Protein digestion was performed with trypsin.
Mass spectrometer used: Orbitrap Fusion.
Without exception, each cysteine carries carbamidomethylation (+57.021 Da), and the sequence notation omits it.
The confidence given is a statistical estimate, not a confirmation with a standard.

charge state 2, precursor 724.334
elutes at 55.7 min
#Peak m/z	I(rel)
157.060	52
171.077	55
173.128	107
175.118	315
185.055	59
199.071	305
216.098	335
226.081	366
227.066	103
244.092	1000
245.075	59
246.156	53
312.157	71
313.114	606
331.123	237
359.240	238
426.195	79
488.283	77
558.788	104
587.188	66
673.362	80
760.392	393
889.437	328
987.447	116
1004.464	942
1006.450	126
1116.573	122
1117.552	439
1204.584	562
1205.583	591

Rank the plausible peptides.
NESIDESNAELAR
Confidence: 0.99

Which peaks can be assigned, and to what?
- 175.118: y1+
- 216.098: a2+
- 226.081: b2-H2O+
- 227.066: b2-NH3+
- 244.092: b2+
- 245.075: DE internal
- 246.156: y2+
- 313.114: b3-H2O+
- 331.123: b3+
- 359.240: y3+
- 426.195: b4-H2O+
- 488.283: y4+
- 673.362: y6+
- 760.392: y7+
- 889.437: y8+
- 987.447: y9-NH3+
- 1004.464: y9+
- 1117.552: y10+
- 1204.584: y11+
- 1205.583: y11+ 13C

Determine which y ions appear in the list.
y1, y2, y3, y4, y6, y7, y8, y9, y10 and y11.

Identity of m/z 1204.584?
m/z 1204.584 = y11+; the last 11 residues (SIDESNAELAR), charge 1+.

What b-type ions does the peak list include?
b2 and b3.